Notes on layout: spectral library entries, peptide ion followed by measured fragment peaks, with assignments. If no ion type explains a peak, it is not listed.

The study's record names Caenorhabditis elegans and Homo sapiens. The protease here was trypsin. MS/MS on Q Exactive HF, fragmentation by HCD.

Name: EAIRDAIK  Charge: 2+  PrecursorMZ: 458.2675
84.04 (10.0) <Imm-E-H2O>
84.08 (47.9) <Imm-K-NH3>
86.10 (83.6) <Imm-L/I>
88.04 (4.9) <Imm-D>
101.11 (3.4) <Imm-K>
102.06 (15.1) <a1+>
112.09 (4.0) <Imm-R-NH3>
129.10 (67.4) <y1-H2O+>
130.09 (69.7) <y1-NH3+>
147.11 (100.0) <y1+>
157.13 (4.9) <int AI-CO>
173.09 (12.0) <a2+>
183.08 (4.5) <b2-H2O+>
185.13 (3.2) <int AI>
201.09 (5.5) <b2+>
242.19 (3.2) <y2-H2O+>
260.20 (11.9) <y2+>
284.15 (7.2) <b5-H2O++>
331.24 (5.7) <y3+>
393.75 (5.2) <y7++>
449.26 (13.0) <parent-H2O++>
567.29 (12.2) <b5-H2O+>
585.30 (16.2) <b5+>
628.34 (11.9) <a6+>
638.33 (13.2) <b6-H2O+>
656.34 (36.9) <b6+>
715.45 (5.0) <y6+>
741.43 (27.4) <a7+>
751.41 (5.4) <b7-H2O+>
769.42 (20.0) <b7+>
P(correct): 99%

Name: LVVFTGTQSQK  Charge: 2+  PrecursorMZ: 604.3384
84.04 (11.6) <Imm-Q-NH3>
84.08 (21.8) <Imm-K-NH3>
86.10 (100.0) <Imm-L/I>
101.07 (13.3) <Imm-Q>
120.08 (23.6) <Imm-F>
129.10 (27.5) <y1-H2O+>
130.09 (16.4) <y1-NH3+>
147.11 (25.5) <y1+>
185.16 (32.6) <a2+>
213.16 (27.1) <b2+>
258.14 (8.6) <y2-NH3+>
362.20 (6.0) <y3+>
749.38 (9.0) <y7+>
896.45 (7.6) <y8+>
995.52 (8.8) <y9+>
P(correct): 99%

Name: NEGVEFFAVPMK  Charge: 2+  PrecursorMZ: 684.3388
102.06 (17.9) <Imm-E>
120.08 (37.7) <Imm-F>
129.10 (33.6) <y1-H2O+>
130.09 (10.1) <y1-NH3+>
143.12 (6.2) <int AV-CO>
147.11 (31.4) <y1+>
157.10 (6.2) <int GV>
169.13 (5.8) <int VP-CO>
171.11 (8.5) <int AV>
197.13 (5.8) <int VP>
216.10 (33.8) <a2+>
226.08 (15.5) <b2-H2O+>
227.07 (5.3) <b2-NH3+>
244.09 (57.6) <b2+>
268.13 (4.1) <int EGV-H2O>
277.12 (5.2) <int EF>
278.15 (10.1) <y2+>
284.09 (5.6) <b3-NH3+>
286.14 (7.0) <int EGV>
301.11 (30.1) <b3+>
357.20 (4.7) <y3-H2O+>
375.21 (100.0) <y3+>
406.17 (7.8) <int EFF-H2O>
424.18 (7.5) <int EFF>
474.27 (10.3) <y4+>
495.23 (6.9) <int EFFA>
545.31 (4.3) <y5+>
692.38 (6.5) <y6+>
839.44 (6.2) <y7+>
968.49 (9.1) <y8+>
1124.58 (5.4) <y10+>
P(correct): 99%

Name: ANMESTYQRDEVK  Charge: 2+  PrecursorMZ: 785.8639
129.10 (39.5) <y1-H2O+>
130.09 (32.0) <y1-NH3+>
147.11 (64.6) <y1+>
158.09 (8.6) <a2+>
169.06 (16.3) <b2-NH3+>
186.09 (100.0) <b2+>
233.10 (7.3) <int ME-CO>
246.09 (6.8) <int NM>
246.18 (35.2) <y2+>
261.09 (14.9) <int ME>
300.10 (8.7) <b3-NH3+>
317.13 (23.7) <b3+>
357.21 (8.7) <y3-H2O+>
446.17 (6.9) <b4+>
563.28 (10.9) <y9++>
627.80 (7.7) <y10++>
646.35 (11.2) <y5+>
693.32 (24.1) <y11++>
750.34 (13.0) <y12++>
774.42 (10.3) <y6+>
776.86 (7.1) <parent-H2O++>
777.35 (10.0) <parent-NH3++>
937.48 (18.3) <y7+>
1038.52 (20.2) <y8+>
1108.52 (9.5) <y9-NH3+>
1125.55 (54.7) <y9+>
1196.50 (9.7) <b10+>
1237.58 (7.0) <y10-NH3+>
1254.59 (29.3) <y10+>
1297.55 (9.2) <a11+>
1325.55 (27.1) <b11+>
1385.63 (15.3) <y11+>
1424.60 (11.5) <b12+>
P(correct): 99%